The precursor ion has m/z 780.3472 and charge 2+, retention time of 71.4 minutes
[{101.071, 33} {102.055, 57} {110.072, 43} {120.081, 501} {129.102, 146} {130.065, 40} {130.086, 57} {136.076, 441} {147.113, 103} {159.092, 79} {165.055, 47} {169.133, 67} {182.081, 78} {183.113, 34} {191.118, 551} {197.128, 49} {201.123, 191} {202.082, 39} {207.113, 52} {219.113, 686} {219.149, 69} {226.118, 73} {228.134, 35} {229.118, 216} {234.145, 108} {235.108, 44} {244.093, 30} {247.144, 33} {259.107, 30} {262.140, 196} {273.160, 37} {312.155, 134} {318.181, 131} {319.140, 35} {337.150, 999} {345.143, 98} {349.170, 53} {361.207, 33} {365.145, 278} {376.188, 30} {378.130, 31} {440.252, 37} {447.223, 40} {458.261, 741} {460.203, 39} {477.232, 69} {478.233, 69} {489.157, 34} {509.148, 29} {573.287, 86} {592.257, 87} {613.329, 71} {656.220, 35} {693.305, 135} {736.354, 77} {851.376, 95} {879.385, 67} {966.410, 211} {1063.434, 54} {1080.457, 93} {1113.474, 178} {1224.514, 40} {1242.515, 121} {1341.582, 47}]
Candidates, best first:
  AFVEFDDYDPVDK (0.99)
Monoisotopic mass: 1558.6828 Da; Error: -1.9 ppm; Intensity explained: 64%; Precursor neutral mass: 1558.680 Da; Order taken from the database: A1-F2
Fragment assignments:
imm(E) 102.055
imm(F) 120.081
y1-H2O 129.102
y1-NH3 130.086
imm(Y) 136.076
y1 147.113
internal PV-CO 169.133
a2 191.118
internal PV 197.128
internal VE-CO 201.123
b2 219.113
internal FV-CO 219.149
internal VE 229.118
internal FV 247.144
y2 262.140
internal DPV 312.155
b3 318.181
y3 361.207
internal FVE 376.188
internal FDD 378.130
y4-H2O 440.252
b4 447.223
y4 458.261
internal DDYD 509.148
y5 573.287
y6 736.354
y7 851.376
y8 966.410
y9 1113.474
y10-H2O 1224.514
y10 1242.515
y11 1341.582

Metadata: This sample is of Drosophila melanogaster origin. enzyme=trypsin. MS instrument: Q Exactive | fragmentation: HCD.